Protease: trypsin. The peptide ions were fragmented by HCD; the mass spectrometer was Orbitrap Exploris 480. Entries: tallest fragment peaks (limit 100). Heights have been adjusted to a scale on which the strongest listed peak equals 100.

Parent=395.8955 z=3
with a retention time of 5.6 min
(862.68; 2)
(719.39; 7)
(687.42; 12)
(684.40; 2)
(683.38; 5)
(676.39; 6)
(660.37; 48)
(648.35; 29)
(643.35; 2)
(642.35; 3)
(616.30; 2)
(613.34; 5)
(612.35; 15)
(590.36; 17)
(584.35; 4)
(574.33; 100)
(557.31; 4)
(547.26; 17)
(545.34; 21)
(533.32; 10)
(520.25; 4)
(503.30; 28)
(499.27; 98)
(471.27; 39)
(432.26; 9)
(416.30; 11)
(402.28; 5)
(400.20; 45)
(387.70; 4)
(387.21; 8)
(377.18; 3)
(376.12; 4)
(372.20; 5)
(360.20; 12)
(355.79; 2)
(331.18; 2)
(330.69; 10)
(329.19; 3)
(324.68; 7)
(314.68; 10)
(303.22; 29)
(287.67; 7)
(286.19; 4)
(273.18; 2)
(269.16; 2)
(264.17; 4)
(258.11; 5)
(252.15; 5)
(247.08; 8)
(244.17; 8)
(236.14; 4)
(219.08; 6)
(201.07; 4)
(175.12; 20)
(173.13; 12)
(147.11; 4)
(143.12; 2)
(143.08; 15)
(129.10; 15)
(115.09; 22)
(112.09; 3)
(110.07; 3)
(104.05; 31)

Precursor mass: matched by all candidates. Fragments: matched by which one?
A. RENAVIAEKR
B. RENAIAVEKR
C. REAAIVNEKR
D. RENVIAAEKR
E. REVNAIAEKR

(D)
Tally of matched b and y ions: 7 for A, 4 for B, 3 for C, 12 for D and 8 for E.

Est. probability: 99%
Peak labels:
R-NH3 immonium: 112.09
internal AA-CO: 115.09
internal AA: 143.08
y1: 175.12
y4++: 252.15
y2-NH3: 286.19
y5++: 287.67
y2: 303.22
a3: 372.20
b3: 400.20
y3: 432.26
a4: 471.27
b4: 499.27
y4: 503.30
y5-NH3: 557.31
y5: 574.33
b5: 612.35
b6: 683.38
y6: 687.42